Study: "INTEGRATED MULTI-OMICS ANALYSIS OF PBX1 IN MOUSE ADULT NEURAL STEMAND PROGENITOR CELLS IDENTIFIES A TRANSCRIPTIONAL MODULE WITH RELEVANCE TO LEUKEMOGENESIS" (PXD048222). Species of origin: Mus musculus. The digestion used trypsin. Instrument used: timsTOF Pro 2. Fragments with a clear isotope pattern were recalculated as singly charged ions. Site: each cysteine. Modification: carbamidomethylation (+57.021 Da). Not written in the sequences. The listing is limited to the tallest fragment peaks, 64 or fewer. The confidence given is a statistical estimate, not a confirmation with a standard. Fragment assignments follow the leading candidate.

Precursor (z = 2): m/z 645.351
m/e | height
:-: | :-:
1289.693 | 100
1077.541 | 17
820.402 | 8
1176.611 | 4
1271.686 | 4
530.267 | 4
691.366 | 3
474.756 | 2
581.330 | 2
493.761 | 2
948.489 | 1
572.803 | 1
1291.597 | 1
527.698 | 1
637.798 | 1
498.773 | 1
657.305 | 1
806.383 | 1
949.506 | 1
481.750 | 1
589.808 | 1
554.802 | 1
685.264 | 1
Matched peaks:
- 474.756: y8++
- 530.267: y9-H2O++
- 581.330: b5-H2O
- 691.366: y6
- 820.402: y7
- 948.489: y8
- 1077.541: y9
- 1176.611: y10
- 1289.693: precursor
Proposed peptide: LVEKESQESLK
Assignment confidence: almost certain
Modifications: none
Backbone bonds with an ion: 5 of 10
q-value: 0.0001
From protein: Nestin (Nes, Q6P5H2)
Taxon: Mus musculus